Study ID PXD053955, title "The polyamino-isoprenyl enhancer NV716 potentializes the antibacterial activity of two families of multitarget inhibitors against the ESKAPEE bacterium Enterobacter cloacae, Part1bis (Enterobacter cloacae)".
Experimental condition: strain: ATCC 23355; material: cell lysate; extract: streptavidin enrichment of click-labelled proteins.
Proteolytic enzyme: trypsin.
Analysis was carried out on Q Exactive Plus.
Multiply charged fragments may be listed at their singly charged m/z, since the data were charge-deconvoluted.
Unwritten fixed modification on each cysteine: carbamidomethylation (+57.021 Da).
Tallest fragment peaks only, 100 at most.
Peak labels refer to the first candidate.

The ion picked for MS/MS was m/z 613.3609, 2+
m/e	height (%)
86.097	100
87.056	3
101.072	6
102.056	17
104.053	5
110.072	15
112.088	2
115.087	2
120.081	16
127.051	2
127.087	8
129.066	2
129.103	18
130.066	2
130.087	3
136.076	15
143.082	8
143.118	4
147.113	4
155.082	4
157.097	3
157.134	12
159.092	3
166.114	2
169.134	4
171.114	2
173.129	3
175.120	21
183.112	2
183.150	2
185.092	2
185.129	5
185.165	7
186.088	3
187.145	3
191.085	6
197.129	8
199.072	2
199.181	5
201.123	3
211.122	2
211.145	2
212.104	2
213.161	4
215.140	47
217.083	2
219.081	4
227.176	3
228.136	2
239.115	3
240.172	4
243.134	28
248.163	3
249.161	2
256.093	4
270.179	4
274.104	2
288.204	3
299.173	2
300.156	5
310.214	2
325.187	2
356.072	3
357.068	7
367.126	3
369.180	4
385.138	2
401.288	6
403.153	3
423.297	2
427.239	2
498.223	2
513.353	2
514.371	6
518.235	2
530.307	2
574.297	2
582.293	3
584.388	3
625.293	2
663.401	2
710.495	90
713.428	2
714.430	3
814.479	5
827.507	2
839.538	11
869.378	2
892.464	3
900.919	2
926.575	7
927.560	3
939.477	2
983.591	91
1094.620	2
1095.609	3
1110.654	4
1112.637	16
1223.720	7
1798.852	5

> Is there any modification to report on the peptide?
No modifications to list.

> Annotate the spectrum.
y1 at 175.120, y2 at 288.204, y3 at 401.288, y4 at 514.371, y6 at 710.495, y7 at 839.538, y8 at 926.575, y9 at 983.591, y10 at 1112.637, b2 at 243.134, b3 at 300.156, y10-H2O at 1094.620, y10-NH3 at 1095.609, b4-H2O at 369.180, b5-H2O at 498.223, a2 at 215.140, PV-CO internal at 169.134, VI-CO internal at 185.165, PV internal at 197.129, SE-H2O internal at 199.072, IL-CO internal at 199.181, VI internal at 213.161, SE internal at 217.083, IL internal at 227.176, EGS-H2O internal at 256.093, EGS internal at 274.104, PVI internal at 310.214, PVIL internal at 423.297, L/I immonium at 86.097, E immonium at 102.056, R-NH3 immonium at 112.088

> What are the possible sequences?
LEGSEPVILLR, probability 99%

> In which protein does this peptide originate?
DNA polymerase III subunit delta (holA, A0A144DED7), residues 239 to 249 (other genes whose proteins hold it: 7).

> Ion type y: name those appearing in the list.
y1, y2, y3, y4, y6, y7, y8, y9 and y10.

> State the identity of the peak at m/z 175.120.
The peak at m/z 175.120 is y1: the last residue (R), charge 1+.

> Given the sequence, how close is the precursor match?
The deviation from the calculated m/z of 613.3612 is -0.4 ppm.